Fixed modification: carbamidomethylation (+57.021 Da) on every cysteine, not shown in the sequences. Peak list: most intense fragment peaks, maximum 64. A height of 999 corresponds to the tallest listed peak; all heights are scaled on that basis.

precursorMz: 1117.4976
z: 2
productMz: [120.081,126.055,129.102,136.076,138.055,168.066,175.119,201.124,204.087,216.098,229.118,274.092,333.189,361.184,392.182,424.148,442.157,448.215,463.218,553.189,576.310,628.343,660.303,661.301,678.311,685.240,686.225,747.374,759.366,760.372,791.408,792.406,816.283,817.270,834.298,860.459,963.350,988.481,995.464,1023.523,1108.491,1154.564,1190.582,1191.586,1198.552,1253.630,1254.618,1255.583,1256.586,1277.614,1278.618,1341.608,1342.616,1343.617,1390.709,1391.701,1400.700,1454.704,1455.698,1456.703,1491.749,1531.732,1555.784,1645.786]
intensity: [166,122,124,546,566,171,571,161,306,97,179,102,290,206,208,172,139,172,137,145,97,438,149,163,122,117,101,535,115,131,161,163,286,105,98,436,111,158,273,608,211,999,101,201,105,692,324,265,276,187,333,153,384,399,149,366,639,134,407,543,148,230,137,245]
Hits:
1. EN[+0.9840]GGTENMFVMYLGNKDASR: 98%
PTMs: deamidation on N2
Calculated mass: 2232.9780 Da
Precursor mass error: +1.2 ppm
Bonds covered: 13 of 19
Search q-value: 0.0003
Measured neutral mass: 2232.981 Da
Assigned peaks: 1154.564 -> y10, 1253.630 -> y11, 1400.700 -> y12, 1023.523 -> y9, 175.119 -> y1, 136.076 -> Y immonium, 747.374 -> y7, 860.459 -> y8, 333.189 -> y3, 816.283 -> b8-18, 995.464 -> y18^2, 1645.786 -> y14, 1531.732 -> y13, 1108.491 -> precursor-18^2, 448.215 -> y4, 120.081 -> F immonium, 442.157 -> b5-18, 685.240 -> b7-18, 963.350 -> b9-18, 817.270 -> b8-17, 686.225 -> b7-17, 834.298 -> b8, 576.310 -> y5, 216.098 -> internal-GGT

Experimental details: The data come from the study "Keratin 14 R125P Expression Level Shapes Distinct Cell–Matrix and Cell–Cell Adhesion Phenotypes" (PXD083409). The origin of the sample is Homo sapiens. Conditions of this sample: material: integrin adhesion complexes from keratinocytes; time: 72 h culture; extract: DTBP-crosslinked integrin adhesion complex isolation, in-gel trypsin digestion. The protease used was trypsin. Instrument | Q Exactive HF.